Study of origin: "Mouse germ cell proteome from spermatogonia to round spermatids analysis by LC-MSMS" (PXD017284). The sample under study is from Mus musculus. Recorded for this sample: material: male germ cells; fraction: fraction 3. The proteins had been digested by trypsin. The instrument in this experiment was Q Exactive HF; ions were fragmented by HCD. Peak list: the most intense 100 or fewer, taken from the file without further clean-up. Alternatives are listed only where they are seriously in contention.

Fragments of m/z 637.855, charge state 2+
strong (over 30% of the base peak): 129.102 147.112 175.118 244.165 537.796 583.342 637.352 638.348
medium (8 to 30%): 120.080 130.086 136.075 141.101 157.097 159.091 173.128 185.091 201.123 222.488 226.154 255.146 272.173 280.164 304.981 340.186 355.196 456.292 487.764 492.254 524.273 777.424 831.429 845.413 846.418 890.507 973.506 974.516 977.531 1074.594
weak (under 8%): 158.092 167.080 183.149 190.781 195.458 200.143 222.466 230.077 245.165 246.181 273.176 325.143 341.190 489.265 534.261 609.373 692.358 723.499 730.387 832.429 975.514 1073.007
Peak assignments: y1+ +K 147.112 | y2+ +P 244.165 | y5+ +PLE 583.342 | y7+ +GH 777.424 | y8+ +L 890.507 | y9+ +S 977.531 | y10+ +P 1074.594 | y10++ 537.796 | b2+ +IS 201.123 | y1-H2O+ 129.102 | y1-NH3+ 130.086 | y2-H2O+ 226.154 | y3-H2O+ 355.196 | b3-H2O+ 280.164 | a2+ 173.128 | internal SP-CO 157.097 | internal SP-H2O 167.080 | internal SP 185.091 | internal PLE 340.186 | internal PSLGH 492.254 | y2+ 13C 245.165
Suggested sequence: ISPSLGHPLEPK (very high, 99%)
Chemical formula: C58H95N15O17; Calculated mass: 1273.7030 Da; Bonds covered: 7 of 11; Species: Mus musculus; Residues the ladder does not order: I1-S2, G6-H7, P8-E10